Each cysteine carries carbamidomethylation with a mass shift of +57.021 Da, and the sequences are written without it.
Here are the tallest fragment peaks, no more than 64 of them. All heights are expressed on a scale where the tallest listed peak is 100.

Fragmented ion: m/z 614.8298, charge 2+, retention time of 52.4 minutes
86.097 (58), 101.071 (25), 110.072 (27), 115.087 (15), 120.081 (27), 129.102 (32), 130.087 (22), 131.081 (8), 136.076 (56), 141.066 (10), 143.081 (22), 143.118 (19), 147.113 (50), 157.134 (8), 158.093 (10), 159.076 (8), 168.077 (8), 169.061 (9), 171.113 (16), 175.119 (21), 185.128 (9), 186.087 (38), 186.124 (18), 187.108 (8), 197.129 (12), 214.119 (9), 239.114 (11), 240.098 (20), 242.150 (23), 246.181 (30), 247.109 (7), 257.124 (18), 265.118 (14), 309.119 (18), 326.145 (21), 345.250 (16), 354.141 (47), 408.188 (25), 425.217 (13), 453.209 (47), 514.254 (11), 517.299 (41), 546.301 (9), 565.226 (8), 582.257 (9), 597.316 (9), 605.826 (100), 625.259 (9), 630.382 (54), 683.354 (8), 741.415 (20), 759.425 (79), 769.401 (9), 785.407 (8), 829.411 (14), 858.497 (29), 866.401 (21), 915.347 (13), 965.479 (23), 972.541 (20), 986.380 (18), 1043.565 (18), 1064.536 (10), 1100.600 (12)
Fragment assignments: 147.113 y1, 246.181 y2, 345.250 y3, 517.299 y5, 630.382 y6, 759.425 y7, 858.497 y8, 972.541 y9, 1043.565 y10, 1100.600 y11, 186.087 b2, 257.124 b3, 129.102 y1-H2O, 130.087 y1-NH3, 741.415 y7-H2O, 168.077 b2-H2O, 169.061 b2-NH3, 239.114 b3-H2O, 240.098 b3-NH3, 354.141 b4-NH3, 453.209 b5-NH3, 582.257 b6-NH3, 866.401 b9-H2O, 1064.536 b11-H2O, 101.071 a1, 158.093 a2, 605.826 p-H2O(2+), 143.118 internal LG-CO, 171.113 internal LG, 186.124 internal NV-CO, 214.119 internal NV, 86.097 Imm-L/I
Top hit: QGANVELGDVVK (almost certain, 99%)
Mods: none
Calculated monoisotopic mass: 1227.6459 Da
Error: -0.7 ppm
Share of listed intensity explained: 65%
Backbone bonds with an ion: 10 of 11
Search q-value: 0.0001
Neutral mass: 1227.645 Da
Residues the ladder does not order: G8-D9

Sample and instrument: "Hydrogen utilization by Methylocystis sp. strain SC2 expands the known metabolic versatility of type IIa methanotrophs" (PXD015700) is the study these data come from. Sample from Methylocystis hydrogenophila. The protease here was trypsin. MS instrument: Q Exactive.